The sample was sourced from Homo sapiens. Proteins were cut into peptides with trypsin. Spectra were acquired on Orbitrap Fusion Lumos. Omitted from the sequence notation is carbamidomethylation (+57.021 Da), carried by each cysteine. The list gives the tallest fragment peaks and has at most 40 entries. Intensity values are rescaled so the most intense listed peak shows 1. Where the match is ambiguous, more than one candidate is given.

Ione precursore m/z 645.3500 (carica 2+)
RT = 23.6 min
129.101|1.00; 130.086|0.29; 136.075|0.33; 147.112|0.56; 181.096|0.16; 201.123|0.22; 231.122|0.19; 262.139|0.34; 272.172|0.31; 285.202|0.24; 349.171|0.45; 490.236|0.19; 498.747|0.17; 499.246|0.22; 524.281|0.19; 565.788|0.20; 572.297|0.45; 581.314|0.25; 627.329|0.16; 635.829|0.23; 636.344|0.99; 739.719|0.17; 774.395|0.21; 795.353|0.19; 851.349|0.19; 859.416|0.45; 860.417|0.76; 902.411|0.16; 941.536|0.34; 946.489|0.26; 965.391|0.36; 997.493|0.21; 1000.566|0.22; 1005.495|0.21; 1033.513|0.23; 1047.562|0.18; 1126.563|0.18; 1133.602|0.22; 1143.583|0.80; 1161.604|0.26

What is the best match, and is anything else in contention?
- RKPIAGGGGFSDK: secure

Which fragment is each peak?
y1-18 at 129.101; y1-17 at 130.086; y1 at 147.112; y2 at 262.139; b2 at 285.202; y3 at 349.171; b12^2 at 572.297; prec-18^2 at 636.344; y9 at 795.353; b10 at 941.536; y11 at 1005.495; b12-17 at 1126.563; y12 at 1133.602; b12 at 1143.583

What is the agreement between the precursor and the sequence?
The mass error is -2.6 ppm, as the calculated m/z is 645.3517.

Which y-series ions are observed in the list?
y1, y2, y3, y9, y11 and y12.

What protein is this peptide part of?
CD99 antigen-like protein 2 (CD99L2, Q8TCZ2), residues 136 to 148.